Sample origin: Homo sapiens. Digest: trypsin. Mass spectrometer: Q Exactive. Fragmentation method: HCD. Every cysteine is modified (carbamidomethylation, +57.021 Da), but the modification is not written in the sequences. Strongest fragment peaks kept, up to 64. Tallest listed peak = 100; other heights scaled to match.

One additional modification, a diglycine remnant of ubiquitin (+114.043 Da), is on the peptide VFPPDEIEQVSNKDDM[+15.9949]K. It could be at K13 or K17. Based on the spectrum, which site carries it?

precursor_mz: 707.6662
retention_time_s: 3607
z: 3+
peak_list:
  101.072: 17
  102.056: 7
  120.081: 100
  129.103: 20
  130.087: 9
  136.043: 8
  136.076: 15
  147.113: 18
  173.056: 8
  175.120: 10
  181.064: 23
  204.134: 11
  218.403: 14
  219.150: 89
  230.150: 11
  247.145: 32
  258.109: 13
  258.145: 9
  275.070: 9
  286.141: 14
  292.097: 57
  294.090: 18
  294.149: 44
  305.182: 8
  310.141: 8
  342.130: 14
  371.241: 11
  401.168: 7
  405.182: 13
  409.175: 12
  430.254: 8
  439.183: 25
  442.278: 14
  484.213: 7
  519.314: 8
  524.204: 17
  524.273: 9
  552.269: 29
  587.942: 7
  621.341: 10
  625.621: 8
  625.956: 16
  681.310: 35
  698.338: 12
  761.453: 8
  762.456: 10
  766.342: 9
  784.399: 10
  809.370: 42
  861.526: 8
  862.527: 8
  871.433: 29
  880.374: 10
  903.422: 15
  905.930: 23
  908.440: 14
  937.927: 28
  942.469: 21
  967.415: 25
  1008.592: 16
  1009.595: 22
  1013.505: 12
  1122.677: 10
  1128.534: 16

What is seen for y1 at 147.113, y2 at 294.149 and y4 at 524.204 fits K13 and does not fit K17. The modified site is K13, giving VFPPDEIEQVSNK[+114.0429]DDM[+15.9949]K.

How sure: 99%
Marked peaks:
120.081 immonium F
219.150 a2
294.149 y2
681.310 int(PPDEIE)
247.145 b2
552.269 int(PPDEI)
937.927 y15²⁺
967.415 y7
439.183 int(PPDE)
905.930 y15-CH4SO²⁺
129.103 y1-H2O
147.113 y1
101.072 immonium Q
524.204 y4
625.956 y15³⁺+i
903.422 y7-CH4SO
342.130 int(PDE)
409.175 y3
230.150 y2-CH4SO
130.087 y1-NH3
766.342 y5
625.621 y15³⁺
310.141 int(PPD)
102.056 immonium E
484.213 y7²⁺